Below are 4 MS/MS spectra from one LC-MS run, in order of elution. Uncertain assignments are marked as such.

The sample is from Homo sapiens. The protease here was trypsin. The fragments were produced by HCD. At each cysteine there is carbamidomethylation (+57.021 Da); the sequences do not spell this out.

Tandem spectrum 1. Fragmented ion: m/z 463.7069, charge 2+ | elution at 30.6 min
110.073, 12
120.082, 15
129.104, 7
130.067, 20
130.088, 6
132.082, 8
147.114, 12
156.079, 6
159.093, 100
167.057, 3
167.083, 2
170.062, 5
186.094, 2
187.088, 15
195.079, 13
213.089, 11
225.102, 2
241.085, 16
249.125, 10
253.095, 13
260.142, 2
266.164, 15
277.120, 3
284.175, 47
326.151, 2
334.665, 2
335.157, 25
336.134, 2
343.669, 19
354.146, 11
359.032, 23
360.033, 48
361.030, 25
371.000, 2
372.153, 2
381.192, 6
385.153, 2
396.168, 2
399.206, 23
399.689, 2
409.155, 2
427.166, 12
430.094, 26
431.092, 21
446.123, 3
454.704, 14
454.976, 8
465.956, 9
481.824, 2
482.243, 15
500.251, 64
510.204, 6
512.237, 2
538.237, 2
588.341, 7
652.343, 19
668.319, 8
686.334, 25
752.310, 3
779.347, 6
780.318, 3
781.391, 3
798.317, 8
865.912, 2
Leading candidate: [Gln->pyro-Glu]-QEWTDHK
Probability: 99%
Not ruled out: none
Elemental formula: C41H55N11O14; Error: +6.7 ppm; Intensity explained: 59%; Taxon: Homo sapiens; Residues the ladder does not order: Q1-E2
Peaks accounted for: {"147.11": "y1", "284.18": "y2", "399.21": "y3", "500.25": "y4", "686.33": "y5", "343.67": "y5++", "241.09": "b2", "427.17": "b3", "129.10": "y1-H2O", "130.09": "y1-NH3", "266.16": "y2-H2O", "381.19": "y3-H2O", "482.24": "y4-H2O", "668.32": "y5-H2O", "334.67": "y5-H2O++", "335.16": "y5-NH3++", "409.16": "b3-H2O", "510.20": "b4-H2O", "213.09": "a2", "454.70": "precursor-H2O++", "225.10": "internal-DH-CO", "253.10": "internal-DH", "336.13": "internal-TDH-H2O", "354.15": "internal-TDH", "110.07": "immonium H", "159.09": "immonium W"}

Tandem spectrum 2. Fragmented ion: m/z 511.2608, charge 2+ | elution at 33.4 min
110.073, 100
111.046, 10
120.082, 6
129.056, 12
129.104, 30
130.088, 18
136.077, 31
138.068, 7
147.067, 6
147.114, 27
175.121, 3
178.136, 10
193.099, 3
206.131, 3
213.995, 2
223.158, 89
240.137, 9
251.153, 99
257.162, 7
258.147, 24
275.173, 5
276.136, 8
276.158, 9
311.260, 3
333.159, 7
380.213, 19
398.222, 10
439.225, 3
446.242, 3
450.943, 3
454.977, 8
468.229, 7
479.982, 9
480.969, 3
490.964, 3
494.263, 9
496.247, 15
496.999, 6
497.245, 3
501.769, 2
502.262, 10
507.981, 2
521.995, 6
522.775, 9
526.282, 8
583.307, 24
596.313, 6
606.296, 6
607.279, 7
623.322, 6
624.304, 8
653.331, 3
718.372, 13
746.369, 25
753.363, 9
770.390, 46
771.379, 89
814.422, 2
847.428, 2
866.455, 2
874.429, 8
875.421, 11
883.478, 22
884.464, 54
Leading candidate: HLFQGYQ[Deamidated]K
Probability: 99%
Not ruled out: none
Elemental formula: C48H68N12O13; Error: +4.1 ppm; Intensity explained: 74%; Taxon: Homo sapiens; Residues the ladder does not order: none
Peaks accounted for: {"147.11": "y1", "276.16": "y2", "439.23": "y3", "496.25": "y4", "624.30": "y5", "771.38": "y6", "884.46": "y7", "251.15": "b2", "398.22": "b3", "526.28": "b4", "583.31": "b5", "746.37": "b6", "875.42": "b7", "129.10": "y1-H2O", "130.09": "y1-NH3", "258.15": "y2-H2O", "607.28": "y5-NH3", "380.21": "b3-H2O", "223.16": "a2", "718.37": "a6", "502.26": "precursor-H2O++", "276.14": "internal-FQ", "333.16": "internal-FQG", "446.24": "internal-LFQG", "110.07": "immonium H", "120.08": "immonium F", "136.08": "immonium Y"}

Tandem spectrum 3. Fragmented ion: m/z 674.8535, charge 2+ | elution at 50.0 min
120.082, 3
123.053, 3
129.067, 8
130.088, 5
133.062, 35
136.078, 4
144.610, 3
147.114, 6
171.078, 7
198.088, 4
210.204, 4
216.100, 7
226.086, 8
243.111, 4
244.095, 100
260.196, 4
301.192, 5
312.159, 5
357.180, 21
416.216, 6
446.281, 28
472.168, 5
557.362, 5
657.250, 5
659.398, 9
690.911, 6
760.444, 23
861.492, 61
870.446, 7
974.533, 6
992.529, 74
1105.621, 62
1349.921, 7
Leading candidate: N[Deamidated]QLMTTNVWLK
Probability: 75%
Not ruled out: NQ[Deamidated]LMTTNVWLK (25%)
Localization is not certain.
Peaks accounted for for the leading candidate: {"147.11": "y1", "260.20": "y2", "446.28": "y3", "659.40": "y5", "760.44": "y6", "861.49": "y7", "992.53": "y8", "1105.62": "y9", "244.10": "b2", "357.18": "b3", "130.09": "y1-NH3", "974.53": "y8-H2O", "226.09": "b2-H2O", "216.10": "a2", "416.22": "internal-TTNV"}

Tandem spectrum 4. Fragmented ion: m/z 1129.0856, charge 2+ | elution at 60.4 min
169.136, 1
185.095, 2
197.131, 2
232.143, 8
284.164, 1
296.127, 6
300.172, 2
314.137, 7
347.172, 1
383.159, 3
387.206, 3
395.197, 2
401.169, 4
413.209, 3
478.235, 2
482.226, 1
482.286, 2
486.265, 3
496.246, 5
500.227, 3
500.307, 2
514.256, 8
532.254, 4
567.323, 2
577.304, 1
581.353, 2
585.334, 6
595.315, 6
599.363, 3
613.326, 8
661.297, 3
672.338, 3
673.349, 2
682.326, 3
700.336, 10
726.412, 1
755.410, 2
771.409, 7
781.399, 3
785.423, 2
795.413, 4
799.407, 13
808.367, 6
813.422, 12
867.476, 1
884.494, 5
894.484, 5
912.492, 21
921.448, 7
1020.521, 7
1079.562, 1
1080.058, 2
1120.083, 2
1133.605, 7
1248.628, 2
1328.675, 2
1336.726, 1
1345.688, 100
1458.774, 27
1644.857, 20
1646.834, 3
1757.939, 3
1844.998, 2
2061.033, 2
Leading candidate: VPSESLWLPDIVLFENADGR
Probability: 99%
Not ruled out: none
Elemental formula: C103H157N25O32; Error: +6.2 ppm; Intensity explained: 84%; Taxon: Homo sapiens; Residues the ladder does not order: N16-A17, G19-R20
Peaks accounted for: {"232.14": "y2", "347.17": "y3", "532.25": "y5", "661.30": "y6", "808.37": "y7", "921.45": "y8", "1020.52": "y9", "1133.61": "y10", "1248.63": "y11", "1345.69": "y12", "673.35": "y12++", "1458.77": "y13", "1644.86": "y14", "1757.94": "y15", "2061.03": "y18", "1079.56": "y19++", "197.13": "b2", "284.16": "b3", "413.21": "b4", "613.33": "b6", "799.41": "b7", "912.49": "b8", "1336.73": "b12", "395.20": "b4-H2O", "482.23": "b5-H2O", "595.32": "b6-H2O", "781.40": "b7-H2O", "894.48": "b8-H2O", "169.14": "a2", "585.33": "a6", "771.41": "a7", "884.49": "a8", "1120.08": "precursor-H2O++", "185.10": "internal-PS", "296.13": "internal-PSE-H2O", "300.17": "internal-LW", "314.14": "internal-PSE", "387.21": "internal-SLW", "401.17": "internal-PSES", "514.26": "internal-PSESL", "700.34": "internal-PSESLW", "1080.06": "y19++ M+1"}